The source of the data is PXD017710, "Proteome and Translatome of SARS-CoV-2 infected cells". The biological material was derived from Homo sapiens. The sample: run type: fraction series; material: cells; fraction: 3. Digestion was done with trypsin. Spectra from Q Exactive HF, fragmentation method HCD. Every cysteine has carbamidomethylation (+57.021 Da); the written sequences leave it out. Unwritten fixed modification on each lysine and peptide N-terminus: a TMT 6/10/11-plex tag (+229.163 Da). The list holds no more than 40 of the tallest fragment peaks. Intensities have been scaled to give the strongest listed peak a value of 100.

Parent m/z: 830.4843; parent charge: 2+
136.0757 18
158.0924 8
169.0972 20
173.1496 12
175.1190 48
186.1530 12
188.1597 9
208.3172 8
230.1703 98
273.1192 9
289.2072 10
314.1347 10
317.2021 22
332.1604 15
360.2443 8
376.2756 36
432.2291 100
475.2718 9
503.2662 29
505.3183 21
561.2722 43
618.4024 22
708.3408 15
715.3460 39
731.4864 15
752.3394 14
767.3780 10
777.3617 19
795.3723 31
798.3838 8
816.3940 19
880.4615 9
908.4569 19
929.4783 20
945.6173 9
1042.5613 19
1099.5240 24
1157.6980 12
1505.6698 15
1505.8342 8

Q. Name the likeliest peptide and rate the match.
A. SDAPDTLLLEK (high, 99%)

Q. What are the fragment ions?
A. 169.10 [int AP]; 230.17 [cleaved tag]; 289.21 [a1]; 314.13 [int PDT]; 317.20 [b1]; 376.28 [y1]; 432.23 [b2]; 475.27 [a3]; 503.27 [b3]; 505.32 [y2]; 618.40 [y3]; 715.35 [b5]; 731.49 [y4]; 798.38 [b6-H2O]; 816.39 [b6]; 929.48 [b7]; 945.62 [y6]; 1042.56 [b8]; 1157.70 [y8]
Further peaks fit a co-eluting peptide: SEDFSLPAYMDR (2+), giving 175.12 [y1]; 561.27 [b3]; 708.34 [b4]; 752.34 [y6]; 795.37 [b5]; 908.46 [b6]; 1099.52 [y9]